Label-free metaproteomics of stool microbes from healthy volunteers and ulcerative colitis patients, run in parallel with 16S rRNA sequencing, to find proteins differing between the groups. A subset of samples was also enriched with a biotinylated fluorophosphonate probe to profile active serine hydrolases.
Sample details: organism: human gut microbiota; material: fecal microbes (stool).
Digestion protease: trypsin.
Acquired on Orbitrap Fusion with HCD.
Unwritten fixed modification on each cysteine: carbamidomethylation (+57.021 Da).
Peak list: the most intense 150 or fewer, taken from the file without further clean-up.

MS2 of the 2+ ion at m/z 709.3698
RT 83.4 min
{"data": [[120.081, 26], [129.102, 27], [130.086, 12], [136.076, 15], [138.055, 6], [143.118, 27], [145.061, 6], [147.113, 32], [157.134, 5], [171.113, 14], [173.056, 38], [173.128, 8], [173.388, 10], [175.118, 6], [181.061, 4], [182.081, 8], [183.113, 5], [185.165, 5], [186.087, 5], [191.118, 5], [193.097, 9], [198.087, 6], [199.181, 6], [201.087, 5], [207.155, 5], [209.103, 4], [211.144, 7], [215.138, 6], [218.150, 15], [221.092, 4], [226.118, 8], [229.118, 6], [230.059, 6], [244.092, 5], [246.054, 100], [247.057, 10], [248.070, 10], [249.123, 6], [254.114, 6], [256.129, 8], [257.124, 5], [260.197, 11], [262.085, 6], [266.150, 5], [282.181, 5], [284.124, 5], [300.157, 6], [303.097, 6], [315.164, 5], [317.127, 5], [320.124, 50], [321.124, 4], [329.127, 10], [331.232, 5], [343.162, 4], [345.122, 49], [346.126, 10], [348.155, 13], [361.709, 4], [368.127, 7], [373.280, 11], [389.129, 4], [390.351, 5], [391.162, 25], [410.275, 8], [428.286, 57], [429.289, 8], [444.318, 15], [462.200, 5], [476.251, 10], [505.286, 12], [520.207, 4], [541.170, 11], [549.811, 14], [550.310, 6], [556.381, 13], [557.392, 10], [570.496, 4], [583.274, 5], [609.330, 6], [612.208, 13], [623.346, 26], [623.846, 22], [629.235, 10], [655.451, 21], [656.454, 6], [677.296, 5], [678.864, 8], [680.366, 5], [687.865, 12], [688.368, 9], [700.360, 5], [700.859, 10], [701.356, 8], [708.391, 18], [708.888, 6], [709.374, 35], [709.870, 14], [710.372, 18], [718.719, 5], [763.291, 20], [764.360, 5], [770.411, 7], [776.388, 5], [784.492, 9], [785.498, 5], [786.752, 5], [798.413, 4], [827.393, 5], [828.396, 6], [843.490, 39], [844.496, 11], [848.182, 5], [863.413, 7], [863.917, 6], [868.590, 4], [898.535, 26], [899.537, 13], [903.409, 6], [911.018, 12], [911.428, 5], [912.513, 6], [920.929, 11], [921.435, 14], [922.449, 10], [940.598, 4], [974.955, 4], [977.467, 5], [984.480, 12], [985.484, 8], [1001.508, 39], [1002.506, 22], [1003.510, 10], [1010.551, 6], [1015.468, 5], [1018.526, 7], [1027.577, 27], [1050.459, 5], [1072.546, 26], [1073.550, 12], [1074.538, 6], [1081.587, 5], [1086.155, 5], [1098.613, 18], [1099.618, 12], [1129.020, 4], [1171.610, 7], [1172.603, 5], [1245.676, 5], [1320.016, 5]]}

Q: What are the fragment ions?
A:
ion	m/z
y1 +K	147.113
y2 +A	218.150
y3 +I	331.232
y4 +P	428.286
y5 +K	556.381
y6 +V	655.451
y7 +E	784.492
y8 +N	898.535
y9 +E	1027.577
y10 +A	1098.613
y10^2	549.811
y11 +F	1245.676
y11^2	623.346
b1 +(carb)-E	173.056
b2 +F	320.124
b3 +A	391.162
b4 +E	520.207
b6 +NE	763.291
y1-18	129.102
y1-17	130.086
y4-18	410.275
y9-17	1010.551
y9-18^2	505.286
y10-17	1081.587
a1	145.061
precursor-18^2	700.360
precursor-17^2	700.859
precursor^2	709.374
int. PIA	282.181
int. NEV	343.162
int. FAE	348.155
int. FAEN	462.200
Imm-F	120.081
b2 13C	321.124
y4 13C	429.289
y10^2 13C	550.310
y11^2 13C	623.846
y6 13C	656.454
precursor-17^2 13C	701.356
precursor^2 13C	709.870
precursor^2 13C2	710.372
y7 13C	785.498
y8 13C	899.537
y10 13C	1099.618

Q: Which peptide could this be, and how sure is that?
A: (carb)-EFAENEVKPIAK (prob. 90%)

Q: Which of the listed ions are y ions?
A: y1, y2, y3, y4, y5, y6, y7, y8, y9, y10 and y11.